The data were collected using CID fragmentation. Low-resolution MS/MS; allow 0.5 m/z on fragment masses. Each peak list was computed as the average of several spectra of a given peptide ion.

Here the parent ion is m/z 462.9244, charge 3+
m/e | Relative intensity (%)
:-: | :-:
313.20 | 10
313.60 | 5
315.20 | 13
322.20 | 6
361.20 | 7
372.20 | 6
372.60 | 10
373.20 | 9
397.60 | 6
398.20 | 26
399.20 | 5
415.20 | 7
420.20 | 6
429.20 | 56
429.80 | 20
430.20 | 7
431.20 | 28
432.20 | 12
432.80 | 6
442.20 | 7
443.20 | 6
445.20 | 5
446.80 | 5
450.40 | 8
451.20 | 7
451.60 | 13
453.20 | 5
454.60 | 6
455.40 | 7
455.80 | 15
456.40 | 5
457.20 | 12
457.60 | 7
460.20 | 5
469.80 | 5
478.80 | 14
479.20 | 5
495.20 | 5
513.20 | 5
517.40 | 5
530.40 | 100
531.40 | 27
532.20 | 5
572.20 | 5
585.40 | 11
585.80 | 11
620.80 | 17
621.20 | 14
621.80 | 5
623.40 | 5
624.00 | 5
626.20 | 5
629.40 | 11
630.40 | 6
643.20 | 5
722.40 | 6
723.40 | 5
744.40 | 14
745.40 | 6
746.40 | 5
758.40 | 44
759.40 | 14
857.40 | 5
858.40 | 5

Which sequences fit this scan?
- INAVSSADVVNVAK - 99%

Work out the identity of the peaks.
530.40 → y5
429.20 → b9 2+
758.40 → b8
431.20 → y4
531.40 → y5 isotope
398.20 → b4
620.80 → b13 2+
759.40 → b8 isotope
744.40 → y7
478.80 → b10 2+
315.20 → y6 2+
451.60 → y9 2+
585.40 → b12 2+
629.40 → y6
313.20 → b7-H2O 2+
372.60 → y7 2+
745.40 → y7 isotope
857.40 → b9
572.20 → b6

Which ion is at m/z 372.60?
m/z 372.60 is assigned as y7 2+, that is, the last 7 residues (DVVNVAK), charge 2+.

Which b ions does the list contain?
b4, b6, b8, b9, b10, b12 and b13.

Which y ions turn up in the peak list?
y4, y5, y6, y7 and y9.